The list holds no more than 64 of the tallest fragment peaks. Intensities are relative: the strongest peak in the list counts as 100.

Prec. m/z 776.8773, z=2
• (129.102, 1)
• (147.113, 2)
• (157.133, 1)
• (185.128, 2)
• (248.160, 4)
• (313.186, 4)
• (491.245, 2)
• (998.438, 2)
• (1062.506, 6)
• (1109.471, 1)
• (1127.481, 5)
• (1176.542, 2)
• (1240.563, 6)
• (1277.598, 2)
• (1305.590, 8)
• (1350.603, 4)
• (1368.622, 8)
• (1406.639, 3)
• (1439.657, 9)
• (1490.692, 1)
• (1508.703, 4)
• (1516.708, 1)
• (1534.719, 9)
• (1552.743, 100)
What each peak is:
y(1): 147.113
y(2): 248.160
y(4): 491.245
y(8): 998.438
y(9): 1127.481
y(10): 1240.563
y(11): 1368.622
y(12): 1439.657
b(2): 185.128
b(3): 313.186
b(9): 1062.506
b(10): 1176.542
b(11): 1305.590
b(12): 1406.639
y(1)-H2O: 129.102
y(9)-H2O: 1109.471
y(11)-H2O: 1350.603
a(2): 157.133
a(11): 1277.598
precursor: 1552.743
Suggested sequence: IAQLEEQLDNETK and a sodium ion in place of a proton (+21.982 Da), position not fixed by the fragments
ID confidence: probable, 90%
Measured neutral mass: 1551.740 Da

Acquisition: Source species: Homo sapiens. Peptides were generated by digestion with trypsin. MS instrument: Orbitrap Fusion Lumos. Fragment m/z values are singly charged equivalents where a charge could be assigned, and as recorded otherwise.